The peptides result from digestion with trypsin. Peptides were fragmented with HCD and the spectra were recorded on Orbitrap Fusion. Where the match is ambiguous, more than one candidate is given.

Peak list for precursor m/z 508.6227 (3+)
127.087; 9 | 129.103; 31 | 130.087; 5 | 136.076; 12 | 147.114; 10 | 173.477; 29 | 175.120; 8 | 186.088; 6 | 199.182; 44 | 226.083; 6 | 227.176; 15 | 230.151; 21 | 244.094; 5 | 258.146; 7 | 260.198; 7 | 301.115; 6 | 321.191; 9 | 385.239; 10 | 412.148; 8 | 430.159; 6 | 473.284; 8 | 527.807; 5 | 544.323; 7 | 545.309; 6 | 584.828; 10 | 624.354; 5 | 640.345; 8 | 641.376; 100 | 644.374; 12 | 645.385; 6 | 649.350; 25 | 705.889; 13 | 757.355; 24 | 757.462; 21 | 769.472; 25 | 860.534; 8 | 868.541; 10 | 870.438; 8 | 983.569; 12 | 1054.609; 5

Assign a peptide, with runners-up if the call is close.
LLENADVKPAGLGAR (prob. 99%)

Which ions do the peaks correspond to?
175.120 y1, 186.088 int(NA), 199.182 a2, 226.083 int(EN-H2O), 227.176 b2, 244.094 int(EN), 301.115 int(NAD), 321.191 y7^2+, 385.239 y8^2+, 430.159 int(ENAD), 473.284 y5, 527.807 y11^2+, 544.323 y6, 584.828 y12^2+, 624.354 y7-NH3, 640.345 y13-H2O^2+, 641.376 y7, 649.350 y13^2+, 705.889 y14^2+, 769.472 y8, 868.541 y9, 983.569 y10, 1054.609 y11

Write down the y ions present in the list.
y1, y5, y6, y7, y8, y9, y10, y11, y12, y13 and y14.

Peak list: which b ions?
b2.

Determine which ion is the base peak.
m/z 641.376 is y7: the last 7 residues (PAGLGAR), charge 1+.